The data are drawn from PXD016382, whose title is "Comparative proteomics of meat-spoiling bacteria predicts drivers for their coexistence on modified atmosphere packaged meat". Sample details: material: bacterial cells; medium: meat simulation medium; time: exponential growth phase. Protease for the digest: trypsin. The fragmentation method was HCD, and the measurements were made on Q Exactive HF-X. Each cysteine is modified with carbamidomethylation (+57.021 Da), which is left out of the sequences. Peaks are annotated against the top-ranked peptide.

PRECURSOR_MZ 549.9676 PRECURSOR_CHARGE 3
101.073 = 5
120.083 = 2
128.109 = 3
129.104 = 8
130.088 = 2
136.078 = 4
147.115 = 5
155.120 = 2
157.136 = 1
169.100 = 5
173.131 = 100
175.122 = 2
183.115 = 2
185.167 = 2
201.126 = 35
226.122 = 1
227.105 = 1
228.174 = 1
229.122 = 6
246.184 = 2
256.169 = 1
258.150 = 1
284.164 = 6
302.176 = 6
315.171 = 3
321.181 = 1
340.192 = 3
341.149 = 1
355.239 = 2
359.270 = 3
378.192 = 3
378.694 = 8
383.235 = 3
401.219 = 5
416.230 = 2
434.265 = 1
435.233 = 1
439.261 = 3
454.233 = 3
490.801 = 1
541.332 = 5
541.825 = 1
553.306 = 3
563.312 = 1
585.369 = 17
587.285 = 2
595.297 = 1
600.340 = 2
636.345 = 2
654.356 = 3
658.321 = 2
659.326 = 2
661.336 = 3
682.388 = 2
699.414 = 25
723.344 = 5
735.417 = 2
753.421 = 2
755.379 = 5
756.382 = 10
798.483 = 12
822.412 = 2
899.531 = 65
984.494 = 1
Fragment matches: y1 147.115; y3 321.181; y4 434.265; y5 563.312; y6 723.344; y7 822.412; y12^2 661.336; b2 228.174; y1-18 129.104; y1-17 130.088; b3-18^2 155.120
What it could be:
1) VKVPTEATVCELSSK (90%)
Modifications: only the fixed ones
Chemical formula: C70H122N18O25S
Theoretical neutral mass: 1646.8549 Da
Precursor mass error: +15.8 ppm
Share of listed intensity explained: 7%
Cleavages seen: 8 of 14
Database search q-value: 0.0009
Protein match: Phospholipase (CKN69_10900, A0A7Z8CXG0)
Position in protein: 218-232
Protein's organism: Carnobacterium divergens
Order not shown by the fragments: V1-K2, P4-T8
Probably mixed in: TVTVNPELVK/2 at m/z 550.33, with b2 201.126; y2 246.184; b3 302.176; y3 359.270; y5 585.369; y6 699.414; y7 798.483; y8 899.531